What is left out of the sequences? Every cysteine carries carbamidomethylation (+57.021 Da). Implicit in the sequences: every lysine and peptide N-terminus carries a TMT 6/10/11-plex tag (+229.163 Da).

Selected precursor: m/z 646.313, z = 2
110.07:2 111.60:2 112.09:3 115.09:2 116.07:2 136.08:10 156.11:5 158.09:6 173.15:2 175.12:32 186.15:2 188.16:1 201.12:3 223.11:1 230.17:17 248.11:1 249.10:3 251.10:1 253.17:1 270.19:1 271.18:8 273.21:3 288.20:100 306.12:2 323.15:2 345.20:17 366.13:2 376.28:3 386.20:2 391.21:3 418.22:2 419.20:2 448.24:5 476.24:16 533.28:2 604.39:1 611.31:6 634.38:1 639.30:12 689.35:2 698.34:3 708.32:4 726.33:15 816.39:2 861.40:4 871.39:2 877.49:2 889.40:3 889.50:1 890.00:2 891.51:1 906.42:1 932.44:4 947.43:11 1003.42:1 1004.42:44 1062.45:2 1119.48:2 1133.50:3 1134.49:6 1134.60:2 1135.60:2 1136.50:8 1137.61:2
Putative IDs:
1. DMYSYDIR [very high, 99%]
Modified residues: only the fixed ones; Formula: C54[13C]4H87N12[15N]O18S; Monoisotopic mass: 1290.6117 Da; Bonds covered: 7 of 7; Measured neutral mass: 1290.611 Da; Order not shown by the fragments: none
Peaks accounted for: immonium R-17 = 112.09, immonium Y = 136.08, y1-17 = 158.09, y1 = 175.12, internal YS-28 = 223.11, tag ion = 230.17, internal YS = 251.10, y2-18 = 270.19, y2-17 = 271.18, y2 = 288.20, b1 = 345.20, internal SYD = 366.13, y3-17 = 386.20, a2 = 448.24, b2 = 476.24, a3 = 611.31, b3 = 639.30, a4 = 698.34, b4-18 = 708.32, b4 = 726.33, y6 = 816.39, a5 = 861.40, b5-18 = 871.39, b5 = 889.40, y7 = 947.43, b6 = 1004.42

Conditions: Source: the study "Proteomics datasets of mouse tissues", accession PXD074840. Organism of origin: Mus musculus. Sample conditions: strain: C57BL/6N; sex: male and female mixed in TMT set. The sample was digested using trypsin. The measurements used Orbitrap Exploris 240 as the mass spectrometer and HCD for fragmentation.